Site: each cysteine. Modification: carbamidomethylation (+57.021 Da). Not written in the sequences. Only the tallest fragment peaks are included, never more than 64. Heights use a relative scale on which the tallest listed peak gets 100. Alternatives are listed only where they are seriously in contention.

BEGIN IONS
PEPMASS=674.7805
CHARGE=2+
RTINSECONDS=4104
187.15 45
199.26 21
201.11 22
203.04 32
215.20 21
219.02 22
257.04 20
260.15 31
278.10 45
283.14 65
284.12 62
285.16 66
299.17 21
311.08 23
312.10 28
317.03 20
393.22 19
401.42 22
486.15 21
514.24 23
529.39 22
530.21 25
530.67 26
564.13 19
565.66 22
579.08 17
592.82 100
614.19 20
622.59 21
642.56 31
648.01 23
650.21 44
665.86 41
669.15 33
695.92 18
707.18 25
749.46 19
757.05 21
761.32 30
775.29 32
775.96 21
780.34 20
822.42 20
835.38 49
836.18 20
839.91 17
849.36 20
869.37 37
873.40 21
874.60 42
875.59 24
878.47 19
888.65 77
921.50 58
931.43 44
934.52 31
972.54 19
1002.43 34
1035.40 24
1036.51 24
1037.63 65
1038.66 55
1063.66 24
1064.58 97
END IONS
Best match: MAGSAFDFEN[+0.9840]MK (prob. 0.70)
Fragment matches: 203.04 -> b2; 260.15 -> b3 or y2-18; 278.10 -> y2; 393.22 -> y3; 665.86 -> prec-18^2+; 669.15 -> y5; 931.43 -> y7; 1002.43 -> y8

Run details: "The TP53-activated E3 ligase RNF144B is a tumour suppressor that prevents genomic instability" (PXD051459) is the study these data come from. The sample was prepared from Mus musculus. The sample: material: oncogene-expressing (E1A, HRas G12V) mouse embryonic fibroblasts; genotype: Rnf144b knockdown (shRNA); medium: DMEM with 10% FBS. For digestion, trypsin was used. Instrument and fragmentation method: Orbitrap Eclipse, HCD. The fragment scans are low resolution (about ±0.5 m/z).